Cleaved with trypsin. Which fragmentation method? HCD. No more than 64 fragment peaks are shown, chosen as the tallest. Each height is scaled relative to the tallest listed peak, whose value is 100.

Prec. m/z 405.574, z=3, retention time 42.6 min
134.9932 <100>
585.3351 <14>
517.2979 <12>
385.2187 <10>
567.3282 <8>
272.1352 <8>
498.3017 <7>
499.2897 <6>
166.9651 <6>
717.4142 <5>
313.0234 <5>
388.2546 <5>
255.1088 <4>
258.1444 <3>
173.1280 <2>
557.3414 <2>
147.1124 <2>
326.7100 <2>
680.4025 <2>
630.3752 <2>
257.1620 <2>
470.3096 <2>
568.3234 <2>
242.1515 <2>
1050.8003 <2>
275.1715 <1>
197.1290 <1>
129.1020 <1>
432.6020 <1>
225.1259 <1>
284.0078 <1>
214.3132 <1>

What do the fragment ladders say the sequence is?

Precursor m/z 405.574 at 3+ works out to 1213.700 Da neutral mass.

y ions read from the C-terminal end; the starting point is water plus a proton (19.018):
y1 147.1124: +128.0946 = K
y2 275.1715: +128.0591 = Q
y3 388.2546: +113.0831 = L/I
y4 517.2979: +129.0433 = E
y5 630.3752: +113.0773 = L/I
y6 717.4142: +87.0390 = S
Remainder from the last y ion to MH+: 497.29 = unidentified residues

Start at 1.007 (a proton) and follow the b series from the N-terminus:
b2 272.1352: +271.1279 = a gap that could be D + R
b3 385.2187: +113.0835 = L/I
b4 498.3017: +113.0830 = L/I
b5 585.3351: +87.0334 = S

What the steps support is (271.1279 Da)LLSLELQK; they leave the rest open. I and L are not distinguished.

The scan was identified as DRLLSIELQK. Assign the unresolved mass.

The gap of 271.1279 is DR, calculated 271.128.
Total: 1213.703 Da calculated, 1213.700 Da from the precursor.

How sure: 0.99
Fragment annotation:
y1-H2O	129.1020
y1	147.1124
b2-NH3	255.1088
y2-H2O	257.1620
y2-NH3	258.1444
b2	272.1352
y2	275.1715
b3	385.2187
y3	388.2546
a4	470.3096
b4	498.3017
y4-H2O	499.2897
y4	517.2979
a5	557.3414
b5-H2O	567.3282
b5	585.3351
y5	630.3752
b6-H2O	680.4025
y6	717.4142